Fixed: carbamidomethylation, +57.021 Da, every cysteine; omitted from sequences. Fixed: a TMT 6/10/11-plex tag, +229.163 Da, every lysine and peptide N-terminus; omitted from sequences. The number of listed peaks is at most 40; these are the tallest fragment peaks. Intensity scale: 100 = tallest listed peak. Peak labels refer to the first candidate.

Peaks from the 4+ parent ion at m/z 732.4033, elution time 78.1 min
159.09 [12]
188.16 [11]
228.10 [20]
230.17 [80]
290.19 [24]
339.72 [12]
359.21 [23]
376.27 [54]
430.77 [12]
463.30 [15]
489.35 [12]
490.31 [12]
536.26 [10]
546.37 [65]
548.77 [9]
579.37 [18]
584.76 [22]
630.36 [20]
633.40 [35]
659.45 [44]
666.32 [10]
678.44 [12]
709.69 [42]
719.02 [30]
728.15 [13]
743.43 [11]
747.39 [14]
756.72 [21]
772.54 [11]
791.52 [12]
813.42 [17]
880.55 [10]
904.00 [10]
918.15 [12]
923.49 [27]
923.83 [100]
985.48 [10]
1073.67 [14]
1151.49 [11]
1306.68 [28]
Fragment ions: imm W (159.09); cleaved tag (230.17); b1 (359.21); y1 (376.27); y2 (489.35); y3 (546.37); b9²⁺ (584.76); y4 (659.45); b4 (666.32); b16³⁺ (719.02); prec-NH3⁴⁺ (728.15); b17³⁺ (756.72); y5 (772.54); b19³⁺ (813.42); y8 (1073.67); b9-NH3 (1151.49)
First choice: EYGSGSSRDWAAKGPFLLGIK
Confidence: 90%
Chemical formula: C126[13C]12H215N30[15N]3O36
Monoisotopic mass: 2925.6321 Da
Precursor error: -16.4 ppm
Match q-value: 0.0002
From protein: Cytoplasmic aconitate hydratase (Aco1, P28271)
Neutral mass: 2925.584 Da
Stretches of unproven order: Y2-S4, G5-D9, W10-K13, G14-F16

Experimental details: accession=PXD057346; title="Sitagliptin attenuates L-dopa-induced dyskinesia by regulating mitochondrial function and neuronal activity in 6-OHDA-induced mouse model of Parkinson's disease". The sample material stems from Mus musculus. Recorded for this sample: run type: fraction series; material: striatum; mixed conditions: vehicle + L-dopa and sitagliptin + L-dopa; fraction: fraction 03. Digestion was done with trypsin. Fragmentation by HCD; spectra measured on Orbitrap Exploris 240.